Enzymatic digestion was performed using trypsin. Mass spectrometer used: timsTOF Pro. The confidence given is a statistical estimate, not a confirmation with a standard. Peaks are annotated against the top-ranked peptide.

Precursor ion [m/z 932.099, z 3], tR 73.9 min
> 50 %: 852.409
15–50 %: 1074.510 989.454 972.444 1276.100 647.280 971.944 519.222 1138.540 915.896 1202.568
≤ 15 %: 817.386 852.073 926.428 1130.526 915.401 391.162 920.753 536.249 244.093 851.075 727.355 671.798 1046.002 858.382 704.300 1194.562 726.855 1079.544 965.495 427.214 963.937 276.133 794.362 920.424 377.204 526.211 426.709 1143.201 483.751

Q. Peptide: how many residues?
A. 23 residues.

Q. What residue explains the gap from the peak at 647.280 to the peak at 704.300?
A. The gap equals 57.020 and corresponds to glycine (G), which has a residue mass of 57.021.

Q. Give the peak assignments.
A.
* 377.204 = y3 +TEK
* 852.409 = y7
* 426.709 = y7^2+
* 965.495 = y8 +L
* 1079.544 = y9 +N
* 726.855 = y12^2+ +PFE
* 989.454 = y16^2+
* 1046.002 = y17^2+ +I
* 1074.510 = y18^2+ +G
* 1138.540 = y19^2+ +Q
* 1202.568 = y20^2+ +Q
* 1276.100 = y21^2+ +F
* 851.075 = y21^3+
* 244.093 = b2 +DQ
* 391.162 = b3 +F
* 519.222 = b4 +Q
* 647.280 = b5 +Q
* 704.300 = b6 +G
* 817.386 = b7 +I
* 671.798 = b11^2+
* 858.382 = b14^2+ +PFE
* 915.401 = b15^2+ +N
* 971.944 = b16^2+ +L
* 926.428 = parent-NH3^3+
* 276.133 = int. QF
* 526.211 = int. IC(cam)DH
* 727.355 = y12^2+ M+1
* 915.896 = b15^2+ M+1
* 972.444 = b16^2+ M+1

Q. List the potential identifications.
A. DQFQQGIC(cam)DHLPFENLPSYQTEK
Confidence in the match: 0.99